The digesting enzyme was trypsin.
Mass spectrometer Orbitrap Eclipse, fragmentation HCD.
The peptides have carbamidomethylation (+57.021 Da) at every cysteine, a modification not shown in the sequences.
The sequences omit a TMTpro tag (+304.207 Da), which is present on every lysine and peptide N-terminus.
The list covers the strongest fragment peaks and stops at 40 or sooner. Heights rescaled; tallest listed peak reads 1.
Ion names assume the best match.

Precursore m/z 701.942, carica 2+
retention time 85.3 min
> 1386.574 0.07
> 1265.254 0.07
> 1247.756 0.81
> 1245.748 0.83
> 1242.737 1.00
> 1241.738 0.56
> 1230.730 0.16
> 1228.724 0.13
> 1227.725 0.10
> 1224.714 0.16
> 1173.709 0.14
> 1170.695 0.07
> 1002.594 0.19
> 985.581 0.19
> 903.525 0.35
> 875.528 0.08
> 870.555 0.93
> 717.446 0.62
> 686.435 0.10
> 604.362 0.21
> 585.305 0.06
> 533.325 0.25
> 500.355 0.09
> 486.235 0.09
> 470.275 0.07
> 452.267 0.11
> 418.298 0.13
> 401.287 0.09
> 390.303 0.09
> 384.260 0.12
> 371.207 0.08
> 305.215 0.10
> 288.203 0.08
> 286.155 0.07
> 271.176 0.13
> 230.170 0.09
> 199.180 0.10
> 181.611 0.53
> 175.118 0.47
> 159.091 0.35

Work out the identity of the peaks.
y1 +R: 175.118
y2 +L: 288.203
y3 +L: 401.287
y4 +V: 500.355
y5 +W: 686.435
y7 +AL: 870.555
y8 +D: 985.581
b1 +L: 418.298
b2 +D: 533.325
b3 +A: 604.362
b4 +L: 717.446
b5 +W: 903.525
b6 +V: 1002.594
y2-NH3: 271.176
y3-NH3: 384.260
a1: 390.303
a5: 875.528
WV internal: 286.155
ALW internal: 371.207
ALWV internal: 470.275
DALW internal: 486.235
Imm-W: 159.091
intact tag: 305.215

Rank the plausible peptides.
LDALWVLLR
Estimated probability: 99%

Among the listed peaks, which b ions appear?
b1, b2, b3, b4, b5 and b6.

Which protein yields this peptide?
Anthrax toxin receptor 1 (ANTXR1, Q9H6X2), residues 454 to 462.

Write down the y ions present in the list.
y1, y2, y3, y4, y5, y7 and y8.